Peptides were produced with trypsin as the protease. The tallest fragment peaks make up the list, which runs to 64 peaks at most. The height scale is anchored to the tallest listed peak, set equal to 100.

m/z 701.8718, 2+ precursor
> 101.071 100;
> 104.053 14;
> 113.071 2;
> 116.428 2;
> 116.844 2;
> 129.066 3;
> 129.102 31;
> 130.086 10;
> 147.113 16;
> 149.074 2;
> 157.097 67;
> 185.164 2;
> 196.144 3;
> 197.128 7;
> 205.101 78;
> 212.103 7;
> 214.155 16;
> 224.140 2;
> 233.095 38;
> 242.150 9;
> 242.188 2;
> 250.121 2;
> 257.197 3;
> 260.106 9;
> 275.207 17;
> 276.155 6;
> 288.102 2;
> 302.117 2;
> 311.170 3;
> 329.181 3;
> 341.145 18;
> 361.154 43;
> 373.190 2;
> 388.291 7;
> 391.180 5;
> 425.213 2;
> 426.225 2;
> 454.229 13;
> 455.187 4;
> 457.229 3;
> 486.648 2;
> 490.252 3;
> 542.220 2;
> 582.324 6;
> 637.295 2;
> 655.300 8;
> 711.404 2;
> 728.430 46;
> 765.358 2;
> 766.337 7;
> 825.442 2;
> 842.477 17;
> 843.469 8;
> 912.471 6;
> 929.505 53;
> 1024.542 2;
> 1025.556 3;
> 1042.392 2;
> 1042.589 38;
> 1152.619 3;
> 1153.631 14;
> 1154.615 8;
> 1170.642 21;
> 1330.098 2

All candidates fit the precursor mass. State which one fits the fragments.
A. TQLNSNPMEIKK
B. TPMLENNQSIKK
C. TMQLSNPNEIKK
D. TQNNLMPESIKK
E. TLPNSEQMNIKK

C; TMQLSNPNEIKK. Ion matches (b and y): 3 for A, 3 for B, 10 for C, 3 for D and 3 for E.

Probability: 0.99
Assignments:
101.071 → Imm-Q
104.053 → Imm-M
129.102 → y1-H2O
130.086 → y1-NH3
147.113 → y1
205.101 → a2
212.103 → internal-NP
214.155 → internal-QL-CO
233.095 → b2
242.150 → internal-QL
242.188 → internal-IK
257.197 → y2-H2O
260.106 → internal-MQ
275.207 → y2
311.170 → internal-QLS-H2O
329.181 → internal-QLS
341.145 → internal-PNE
361.154 → b3
373.190 → internal-MQL
388.291 → y3
454.229 → internal-PNEI
455.187 → internal-NPNE
582.324 → internal-PNEIK
711.404 → y6-NH3
728.430 → y6
825.442 → y7-NH3
842.477 → y7
912.471 → y8-NH3
929.505 → y8
1025.556 → y9-NH3
1042.589 → y9
1170.642 → y10